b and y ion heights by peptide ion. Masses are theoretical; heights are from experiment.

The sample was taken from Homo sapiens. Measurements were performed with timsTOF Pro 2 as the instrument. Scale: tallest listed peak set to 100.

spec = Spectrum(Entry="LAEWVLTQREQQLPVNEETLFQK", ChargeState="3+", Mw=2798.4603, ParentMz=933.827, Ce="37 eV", ions=[
    (275.171, 27, "y_2"),
    (314.171, 23, "b_3"),
    (383.211, 22, "y_6^2"),
    (422.240, 24, "y_3"),
    (500.250, 31, "b_4"),
    (535.324, 13, "y_4"),
    (599.319, 25, "b_5"),
    (602.814, 65, "y_10^2"),
    (636.372, 20, "y_5"),
    (659.356, 16, "y_11^2"),
    (677.859, 33, "b_11^2"),
    (712.403, 20, "b_6"),
    (741.889, 100, "b_12^2"),
    (798.431, 20, "b_13^2"),
    (813.451, 46, "b_7"),
    (851.936, 36, "y_14^2"),
    (894.457, 29, "y_7"),
    (896.491, 17, "b_15^2"),
    (929.987, 36, "y_15^2"),
    (953.513, 24, "b_16^2"),
    (994.016, 27, "y_16^2"),
    (1018.034, 29, "b_17^2"),
    (1044.540, 33, "y_17^2"),
    (1097.610, 13, "b_9"),
    (1101.082, 28, "y_18^2"),
    (1107.568, 17, "y_9"),
    (1150.616, 38, "y_19^2"),
    (1204.621, 37, "y_10"),
    (1243.656, 47, "y_20^2"),
    (1308.177, 45, "y_21^2"),
    (1317.705, 19, "y_11"),
    (1343.695, 7, "y_22^2"),
    (1482.770, 8, "b_12"),
    (1573.822, 20, "y_13"),
    (1595.854, 14, "b_13")
])

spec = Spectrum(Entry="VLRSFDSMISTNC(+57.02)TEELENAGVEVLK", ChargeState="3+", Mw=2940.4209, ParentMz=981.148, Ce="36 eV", ions=[
    (260.197, 67, "y_2"),
    (359.265, 58, "y_3"),
    (488.308, 85, "y_4"),
    (536.306, 25, "y_10^2"),
    (644.398, 76, "y_6"),
    (715.435, 37, "y_7"),
    (715.872, 71, "y_13^2"),
    (806.877, 52, "b_14^2"),
    (829.478, 75, "y_8"),
    (871.398, 60, "b_15^2"),
    (903.433, 64, "y_16^2"),
    (935.919, 55, "b_16^2"),
    (936.461, 47, "b_8"),
    (946.949, 37, "y_17^2"),
    (958.520, 32, "y_9"),
    (992.461, 100, "b_17^2"),
    (1003.491, 63, "y_18^2"),
    (1049.545, 53, "b_9"),
    (1056.982, 54, "b_18^2"),
    (1071.604, 23, "y_10"),
    (1114.004, 51, "b_19^2"),
    (1136.577, 45, "b_10"),
    (1149.522, 34, "b_20^2"),
    (1170.041, 35, "y_21^2"),
    (1200.647, 31, "y_11"),
    (1329.690, 27, "y_12"),
    (1341.623, 46, "b_24^2"),
    (1398.165, 20, "b_25^2"),
    (1430.737, 23, "y_13")
])

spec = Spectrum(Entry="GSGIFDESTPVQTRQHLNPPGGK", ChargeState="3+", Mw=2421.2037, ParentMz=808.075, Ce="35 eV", ions=[
    (315.166, 53, "b_4"),
    (455.261, 72, "y_5"),
    (462.235, 55, "b_5"),
    (552.307, 77, "y_10^2"),
    (569.304, 28, "y_6"),
    (577.262, 36, "b_6"),
    (666.860, 51, "y_12^2"),
    (682.388, 42, "y_7"),
    (706.304, 28, "b_7"),
    (764.921, 91, "y_14^2"),
    (793.336, 47, "b_8"),
    (802.389, 73, "b_15^2"),
    (815.445, 60, "y_15^2"),
    (858.961, 61, "y_16^2"),
    (894.384, 39, "b_9"),
    (923.482, 14, "y_17^2"),
    (947.506, 36, "y_9"),
    (980.995, 60, "y_18^2"),
    (991.437, 51, "b_10"),
    (1054.530, 100, "y_19^2"),
    (1111.072, 55, "y_20^2"),
    (1139.582, 65, "y_21^2")
])

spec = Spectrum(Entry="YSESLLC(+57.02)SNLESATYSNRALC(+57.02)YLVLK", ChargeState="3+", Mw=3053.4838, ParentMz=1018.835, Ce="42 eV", ions=[
    (380.145, 68, "b_3"),
    (467.177, 67, "b_4"),
    (580.261, 76, "b_5"),
    (625.358, 40, "y_10^2"),
    (693.345, 45, "b_6"),
    (750.406, 100, "y_12^2"),
    (800.929, 67, "y_13^2"),
    (853.376, 20, "b_7"),
    (879.964, 38, "y_15^2"),
    (940.408, 7, "b_8"),
    (1058.049, 72, "y_18^2"),
    (1101.565, 90, "y_19^2"),
    (1167.535, 15, "b_10"),
    (1181.580, 85, "y_20^2"),
    (1238.122, 20, "y_21^2"),
    (1292.078, 47, "b_22^2"),
    (1294.664, 87, "y_22^2"),
    (1338.180, 41, "y_23^2")
])

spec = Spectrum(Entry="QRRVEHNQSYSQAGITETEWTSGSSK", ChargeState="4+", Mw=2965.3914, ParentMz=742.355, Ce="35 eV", ions=[
    (321.177, 42, "y_3"),
    (378.198, 60, "y_4"),
    (403.723, 57, "b_6^2"),
    (441.268, 23, "b_3"),
    (465.230, 37, "y_5"),
    (491.727, 78, "y_9^2"),
    (566.278, 35, "y_6"),
    (693.337, 4, "b_11^2"),
    (752.357, 100, "y_7"),
    (757.366, 57, "b_12^2"),
    (792.885, 34, "b_13^2"),
    (806.438, 51, "b_6"),
    (821.396, 49, "b_14^2"),
    (877.938, 34, "b_15^2"),
    (881.400, 40, "y_8"),
    (928.462, 28, "b_16^2"),
    (982.448, 26, "y_9"),
    (992.983, 40, "b_17^2"),
    (1111.490, 36, "y_10"),
    (1212.538, 64, "y_11"),
    (1382.643, 38, "y_13")
])

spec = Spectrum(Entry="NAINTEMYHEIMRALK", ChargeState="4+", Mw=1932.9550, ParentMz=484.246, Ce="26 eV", ions=[
    (260.197, 53, "y_2"),
    (331.234, 59, "y_3"),
    (499.284, 100, "y_8^2"),
    (514.262, 89, "b_5"),
    (580.816, 61, "y_9^2"),
    (618.376, 83, "y_5"),
    (646.336, 70, "y_10^2"),
    (710.857, 51, "y_11^2"),
    (731.460, 76, "y_6"),
    (761.381, 84, "y_12^2"),
    (818.403, 30, "y_13^2"),
    (860.502, 81, "y_7"),
    (997.561, 63, "y_8"),
    (1160.625, 46, "y_9"),
    (1291.665, 54, "y_10")
])

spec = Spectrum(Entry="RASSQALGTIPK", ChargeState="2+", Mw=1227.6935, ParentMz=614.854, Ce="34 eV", ions=[
    (244.166, 66, "y_2"),
    (515.319, 41, "y_5"),
    (601.305, 100, "b_6"),
    (628.403, 39, "y_6"),
    (714.389, 45, "b_7"),
    (771.411, 44, "b_8"),
    (872.458, 39, "b_9"),
    (914.531, 14, "y_9"),
    (985.543, 37, "b_10"),
    (1001.563, 29, "y_10")
])

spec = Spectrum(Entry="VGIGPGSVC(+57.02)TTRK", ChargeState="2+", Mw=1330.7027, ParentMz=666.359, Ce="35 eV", ions=[
    (327.203, 50, "b_4"),
    (424.255, 36, "b_5"),
    (505.309, 58, "y_4"),
    (665.340, 36, "y_5"),
    (764.408, 40, "y_6"),
    (851.440, 51, "y_7"),
    (908.462, 46, "y_8"),
    (1005.515, 100, "y_9"),
    (1062.536, 52, "y_10"),
    (1232.642, 21, "y_12")
])

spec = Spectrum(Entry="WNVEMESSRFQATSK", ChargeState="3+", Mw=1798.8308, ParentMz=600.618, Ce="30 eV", ions=[
    (301.130, 30, "b_2"),
    (400.198, 31, "b_3"),
    (406.230, 12, "y_4"),
    (506.265, 36, "y_9^2"),
    (529.241, 23, "b_4"),
    (534.288, 16, "y_5"),
    (570.786, 34, "y_10^2"),
    (636.306, 95, "y_11^2"),
    (681.357, 14, "y_6"),
    (700.827, 75, "y_12^2"),
    (750.362, 100, "y_13^2"),
    (807.383, 93, "y_14^2"),
    (827.370, 41, "b_14^2"),
    (924.490, 9, "y_8"),
    (1011.522, 6, "y_9"),
    (1140.564, 5, "y_10"),
    (1271.605, 16, "y_11"),
    (1400.647, 24, "y_12")
])

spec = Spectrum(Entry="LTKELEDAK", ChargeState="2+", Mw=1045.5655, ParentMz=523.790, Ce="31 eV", ions=[
    (343.234, 48, "b_3"),
    (462.219, 19, "y_4"),
    (472.277, 36, "b_4"),
    (575.304, 45, "y_5"),
    (704.346, 100, "y_6"),
    (714.403, 30, "b_6"),
    (832.441, 46, "y_7"),
    (900.467, 5, "b_8"),
    (933.489, 30, "y_8")
])

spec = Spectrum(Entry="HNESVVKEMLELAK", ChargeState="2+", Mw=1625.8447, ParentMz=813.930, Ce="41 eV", ions=[
    (218.150, 100, "y_2"),
    (252.109, 37, "b_2"),
    (331.234, 64, "y_3"),
    (381.152, 34, "b_3"),
    (460.277, 27, "y_4"),
    (567.252, 41, "b_5"),
    (666.321, 8, "b_6"),
    (704.401, 47, "y_6"),
    (794.416, 20, "b_7"),
    (833.444, 45, "y_7"),
    (961.539, 24, "y_8"),
    (1054.499, 32, "b_9"),
    (1060.607, 6, "y_9"),
    (1159.676, 32, "y_10"),
    (1246.708, 44, "y_11"),
    (1375.750, 30, "y_12"),
    (1409.709, 33, "b_12"),
    (1489.793, 20, "y_13")
])

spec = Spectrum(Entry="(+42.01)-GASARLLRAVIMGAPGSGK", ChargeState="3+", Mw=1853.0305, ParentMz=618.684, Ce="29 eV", ions=[
    (329.146, 70, "b_4"),
    (434.262, 100, "b_8^2"),
    (445.241, 51, "y_5"),
    (573.299, 50, "y_7"),
    (704.340, 30, "y_8"),
    (705.406, 76, "b_14^2"),
    (782.443, 57, "b_16^2"),
    (825.959, 65, "b_17^2"),
    (854.470, 74, "b_18^2")
])